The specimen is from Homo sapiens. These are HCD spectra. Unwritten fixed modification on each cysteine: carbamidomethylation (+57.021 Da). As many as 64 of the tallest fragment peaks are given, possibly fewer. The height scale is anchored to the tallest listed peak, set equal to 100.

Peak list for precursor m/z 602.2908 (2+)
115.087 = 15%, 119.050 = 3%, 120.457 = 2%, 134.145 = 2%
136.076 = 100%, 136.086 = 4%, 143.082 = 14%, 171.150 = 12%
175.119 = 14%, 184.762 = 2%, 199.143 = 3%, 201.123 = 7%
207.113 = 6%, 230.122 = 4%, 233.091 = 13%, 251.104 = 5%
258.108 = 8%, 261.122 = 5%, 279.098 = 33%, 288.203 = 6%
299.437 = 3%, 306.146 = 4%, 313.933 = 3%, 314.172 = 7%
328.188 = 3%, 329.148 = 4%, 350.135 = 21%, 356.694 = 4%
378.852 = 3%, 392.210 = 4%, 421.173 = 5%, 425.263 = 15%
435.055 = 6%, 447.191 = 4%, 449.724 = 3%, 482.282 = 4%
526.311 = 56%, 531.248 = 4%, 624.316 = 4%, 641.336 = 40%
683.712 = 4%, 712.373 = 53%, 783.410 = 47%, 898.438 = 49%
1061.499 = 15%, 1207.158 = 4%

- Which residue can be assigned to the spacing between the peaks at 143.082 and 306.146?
  Spacing 163.064 -> tyrosine (Y), residue mass 163.063.

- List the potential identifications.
  AAYDAADTHLR
Assignment confidence: secure, 99%

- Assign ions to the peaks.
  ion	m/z
a2	115.087
Imm-Y	136.076
b2	143.082
y1	175.119
int. YD-CO	251.104
int. DAA	258.108
int. YD	279.098
y2	288.203
b3	306.146
int. AYD	350.135
y6^2	356.694
y7^2	392.210
b4	421.173
y3	425.263
y8^2	449.724
y4	526.311
y9^2	531.248
y5-NH3	624.316
y5	641.336
y6	712.373
y7	783.410
y8	898.438
y9	1061.499

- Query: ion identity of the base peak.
  At m/z 136.076 the ion is Imm-Y, which denotes the immonium ion of tyrosine.

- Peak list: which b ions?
  b2, b3 and b4.

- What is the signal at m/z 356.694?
  m/z 356.694 is assigned as y6^2, that is, the last 6 residues (ADTHLR), charge 2+.

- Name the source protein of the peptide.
  Guanidinoacetate N-methyltransferase (GAMT, Q14353), residues 25 to 35.